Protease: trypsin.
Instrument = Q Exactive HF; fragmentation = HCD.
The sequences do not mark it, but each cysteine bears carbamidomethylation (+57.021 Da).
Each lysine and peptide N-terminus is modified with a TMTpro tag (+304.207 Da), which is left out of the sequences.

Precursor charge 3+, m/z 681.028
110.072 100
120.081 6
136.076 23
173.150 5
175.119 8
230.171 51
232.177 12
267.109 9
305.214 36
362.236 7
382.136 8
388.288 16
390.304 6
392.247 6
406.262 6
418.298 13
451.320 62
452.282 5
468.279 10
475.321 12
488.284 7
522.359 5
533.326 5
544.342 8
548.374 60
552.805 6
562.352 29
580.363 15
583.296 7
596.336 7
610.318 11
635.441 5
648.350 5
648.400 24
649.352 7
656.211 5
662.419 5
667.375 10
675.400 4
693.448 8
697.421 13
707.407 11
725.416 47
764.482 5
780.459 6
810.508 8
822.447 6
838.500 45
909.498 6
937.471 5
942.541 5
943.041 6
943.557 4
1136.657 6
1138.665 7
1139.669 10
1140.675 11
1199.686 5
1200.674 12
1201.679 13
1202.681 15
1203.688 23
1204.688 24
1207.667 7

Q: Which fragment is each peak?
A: 110.072 = Imm-H | 451.320 = y1 | 548.374 = y2 | 725.416 = b4 | 838.500 = b5 | 305.214 = whole tag | 562.352 = b3 | 136.076 = Imm-Y | 697.421 = a4 | 475.321 = b2 | 707.407 = b4-H2O | 610.318 = b8++ | 267.109 = internal HE | 382.136 = internal HED | 544.342 = b3-H2O | 810.508 = a5 | 362.236 = b1 | 488.284 = b6++ | 822.447 = y4 | 552.805 = b7++ | 662.419 = y3 | 937.471 = y5

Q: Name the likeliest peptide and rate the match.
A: GLSYLHEDCNPK
P(correct): 99%

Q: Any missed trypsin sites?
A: None.

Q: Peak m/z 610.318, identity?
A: At m/z 610.318: b8++, corresponding to the first 8 residues (GLSYLHED), charge 2+.

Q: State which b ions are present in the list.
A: b1, b2, b3, b4, b5, b6, b7 and b8.